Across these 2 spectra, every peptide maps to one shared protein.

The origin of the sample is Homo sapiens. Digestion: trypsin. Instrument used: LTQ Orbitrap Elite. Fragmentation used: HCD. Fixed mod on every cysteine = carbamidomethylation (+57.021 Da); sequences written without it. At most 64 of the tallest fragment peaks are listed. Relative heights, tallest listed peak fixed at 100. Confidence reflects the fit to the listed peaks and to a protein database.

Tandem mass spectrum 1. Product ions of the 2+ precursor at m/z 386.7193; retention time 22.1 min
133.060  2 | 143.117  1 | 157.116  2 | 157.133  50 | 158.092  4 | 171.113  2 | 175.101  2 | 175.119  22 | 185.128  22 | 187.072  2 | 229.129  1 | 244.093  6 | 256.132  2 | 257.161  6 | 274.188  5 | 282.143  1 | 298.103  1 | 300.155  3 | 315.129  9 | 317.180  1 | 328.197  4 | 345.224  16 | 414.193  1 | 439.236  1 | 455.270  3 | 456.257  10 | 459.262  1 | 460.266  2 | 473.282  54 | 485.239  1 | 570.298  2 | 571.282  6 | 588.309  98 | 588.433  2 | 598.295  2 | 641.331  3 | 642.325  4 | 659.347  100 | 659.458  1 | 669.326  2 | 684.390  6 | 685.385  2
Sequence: LADQAVR
Match confidence: 0.99
Peak labels: 175.119: y1, 274.188: y2, 345.224: y3, 473.282: y4, 588.309: y5, 659.347: y6, 185.128: b2, 300.155: b3, 158.092: y1-NH3, 257.161: y2-NH3, 328.197: y3-NH3, 455.270: y4-H2O, 456.257: y4-NH3, 570.298: y5-H2O, 571.282: y5-NH3, 641.331: y6-H2O, 642.325: y6-NH3, 282.143: b3-H2O, 157.133: a2, 143.117: int AV-CO, 171.113: int AV, 187.072: int AD, 244.093: int DQ, 315.129: int ADQ

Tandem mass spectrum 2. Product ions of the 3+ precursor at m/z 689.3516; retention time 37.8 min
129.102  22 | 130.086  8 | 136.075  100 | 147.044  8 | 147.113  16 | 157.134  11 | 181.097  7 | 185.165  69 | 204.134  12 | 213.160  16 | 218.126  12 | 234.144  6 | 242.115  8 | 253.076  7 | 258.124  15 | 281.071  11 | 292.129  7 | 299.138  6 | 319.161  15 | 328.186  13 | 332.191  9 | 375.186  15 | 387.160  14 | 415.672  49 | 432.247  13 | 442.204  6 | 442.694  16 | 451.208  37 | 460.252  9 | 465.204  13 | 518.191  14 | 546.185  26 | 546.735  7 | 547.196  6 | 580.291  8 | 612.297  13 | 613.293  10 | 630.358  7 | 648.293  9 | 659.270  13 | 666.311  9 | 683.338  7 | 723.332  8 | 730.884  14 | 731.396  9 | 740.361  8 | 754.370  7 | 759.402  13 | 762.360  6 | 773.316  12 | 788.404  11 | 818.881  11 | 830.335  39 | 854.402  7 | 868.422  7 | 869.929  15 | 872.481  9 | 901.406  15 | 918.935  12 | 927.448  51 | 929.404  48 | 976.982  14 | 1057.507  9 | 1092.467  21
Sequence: LVDYDSARHHLEAVQNAK
Match confidence: 0.99
Peak labels: 147.113: y1, 332.191: y3, 460.252: y4, 630.358: y6, 759.402: y7, 872.481: y8, 730.884: y13++, 788.404: y14++, 869.929: y15++, 580.291: y15+++, 927.448: y16++, 976.982: y17++, 213.160: b2, 328.186: b3, 1057.507: b9, 754.370: b13++, 129.102: y1-H2O, 130.086: y1-NH3, 918.935: y16-NH3++, 185.165: a2, 683.338: precursor-H2O+++, 136.075: imm Y

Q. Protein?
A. Bridging integrator 2 (BIN2, Q9UBW5).

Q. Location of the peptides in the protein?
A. LADQAVR (117-123), LVDYDSARHHLEAVQNAK (146-163).

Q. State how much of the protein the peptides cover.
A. 25 out of 565 residues (4%).